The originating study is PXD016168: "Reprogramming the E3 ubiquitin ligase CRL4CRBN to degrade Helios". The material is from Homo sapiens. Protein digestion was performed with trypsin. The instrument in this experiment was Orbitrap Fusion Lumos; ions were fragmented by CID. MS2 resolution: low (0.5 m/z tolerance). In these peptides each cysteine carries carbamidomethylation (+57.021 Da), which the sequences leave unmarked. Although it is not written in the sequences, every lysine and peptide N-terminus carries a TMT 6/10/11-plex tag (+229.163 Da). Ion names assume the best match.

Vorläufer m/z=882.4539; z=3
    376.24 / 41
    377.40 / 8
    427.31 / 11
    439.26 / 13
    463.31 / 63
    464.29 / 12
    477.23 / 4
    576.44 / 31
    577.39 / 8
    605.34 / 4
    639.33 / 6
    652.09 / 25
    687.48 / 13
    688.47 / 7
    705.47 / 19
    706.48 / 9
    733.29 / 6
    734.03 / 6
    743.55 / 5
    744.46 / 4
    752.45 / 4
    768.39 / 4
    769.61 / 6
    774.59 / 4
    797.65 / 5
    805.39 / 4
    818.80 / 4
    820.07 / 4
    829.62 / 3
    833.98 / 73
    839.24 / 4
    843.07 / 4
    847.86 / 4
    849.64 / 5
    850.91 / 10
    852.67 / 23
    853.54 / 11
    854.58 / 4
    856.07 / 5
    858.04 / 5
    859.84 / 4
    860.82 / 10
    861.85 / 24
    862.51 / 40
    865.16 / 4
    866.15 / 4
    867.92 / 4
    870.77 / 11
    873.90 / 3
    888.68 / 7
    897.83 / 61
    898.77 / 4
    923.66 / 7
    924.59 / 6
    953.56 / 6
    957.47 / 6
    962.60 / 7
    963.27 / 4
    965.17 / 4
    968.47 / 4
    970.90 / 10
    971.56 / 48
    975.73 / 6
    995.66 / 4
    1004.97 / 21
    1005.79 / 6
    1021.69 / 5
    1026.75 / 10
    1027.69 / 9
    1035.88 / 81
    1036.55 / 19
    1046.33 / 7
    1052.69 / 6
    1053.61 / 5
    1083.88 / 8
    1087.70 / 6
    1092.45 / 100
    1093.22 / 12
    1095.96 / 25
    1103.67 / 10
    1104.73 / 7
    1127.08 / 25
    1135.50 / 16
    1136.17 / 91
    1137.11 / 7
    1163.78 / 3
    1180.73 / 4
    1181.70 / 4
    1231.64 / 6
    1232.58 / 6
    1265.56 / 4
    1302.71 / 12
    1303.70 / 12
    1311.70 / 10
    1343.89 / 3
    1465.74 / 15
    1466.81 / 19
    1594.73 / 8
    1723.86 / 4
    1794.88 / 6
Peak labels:
mz,ion
376.24,y1+
377.40,y1+ 13C
463.31,y2+
464.29,y2+ 13C
576.44,y3+
577.39,y3+ 13C
652.09,b10++
687.48,b4+ or y4-H2O+
705.47,y4+
706.48,y4+ 13C
774.59,b5+
852.67,y5+
853.54,y5+ 13C
861.85,b13++
897.83,b14++
923.66,y6+
957.47,b7-H2O+
970.90,b15++
1026.75,b16-H2O++
1035.88,b16++
1052.69,y7+
1092.45,b17++
1103.67,b8+
1104.73,b8+ 13C
1135.50,b18++ or y18-H2O++
1180.73,y8+
1181.70,y8+ 13C
1231.64,b9+
1302.71,b10+
1465.74,b11+
Possible identities: {"QTT[Formyl]VSNSQQAYQEAFEISK": "30%", "QT[Formyl]TVSNSQQAYQEAFEISK": "30%", "QTTVS[Formyl]NSQQAYQEAFEISK": "25%", "QTTVSNS[Formyl]QQAYQEAFEISK": "5%"}
The peaks do not settle the modification site.
Organism: Homo sapiens
Neutral mass: 2644.340 Da